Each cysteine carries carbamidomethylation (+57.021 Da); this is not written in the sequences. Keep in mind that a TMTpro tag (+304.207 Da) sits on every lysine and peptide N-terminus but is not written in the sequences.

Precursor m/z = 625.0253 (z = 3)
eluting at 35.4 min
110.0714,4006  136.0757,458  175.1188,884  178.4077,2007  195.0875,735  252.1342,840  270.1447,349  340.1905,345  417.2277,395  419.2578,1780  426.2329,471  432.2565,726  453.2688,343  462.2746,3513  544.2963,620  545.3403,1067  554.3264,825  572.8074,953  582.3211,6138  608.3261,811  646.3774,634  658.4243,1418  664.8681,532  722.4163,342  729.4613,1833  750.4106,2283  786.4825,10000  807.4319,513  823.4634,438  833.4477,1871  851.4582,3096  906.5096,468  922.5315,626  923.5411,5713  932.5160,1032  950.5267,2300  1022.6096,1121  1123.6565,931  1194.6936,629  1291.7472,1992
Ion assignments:
- immonium H, 110.0714
- immonium Y, 136.0757
- y1+, 175.1188
- internal-HG, 195.0875
- internal-PAT-H2O, 252.1342
- internal-PAT, 270.1447
- b1+, 419.2578
- y4+, 432.2565
- y9-H2O++, 453.2688
- y9++, 462.2746
- b7++, 544.2963
- y5+, 545.3403
- a2+, 554.3264
- b8++, 572.8074
- b2+, 582.3211
- b9++, 608.3261
- y13++, 646.3774
- y6+, 658.4243
- b10++, 664.8681
- a4+, 722.4163
- y7+, 729.4613
- b4+, 750.4106
- y8+, 786.4825
- a5+, 823.4634
- b5-H2O+, 833.4477
- b5+, 851.4582
- y9-NH3+, 906.5096
- a6+, 922.5315
- y9+, 923.5411
- b6-H2O+, 932.5160
- b6+, 950.5267
- y10+, 1022.6096
- y11+, 1123.6565
- y12+, 1194.6936
- y13+, 1291.7472
Proposed peptide: NYPATVHGALLSGLR 99%
Modified residues: only the fixed ones
Elemental formula: C78[13C]7H138N22[15N]2O23
Precursor mass error: -0.1 ppm
Intensity explained: 94%
Backbone bonds with an ion: 12 of 14
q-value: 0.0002
Taxon: Homo sapiens
Precursor neutral mass: 1872.054 Da

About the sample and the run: Taxon: Homo sapiens. Digest: trypsin. Acquisition details: instrument Orbitrap Fusion Lumos, fragmentation HCD.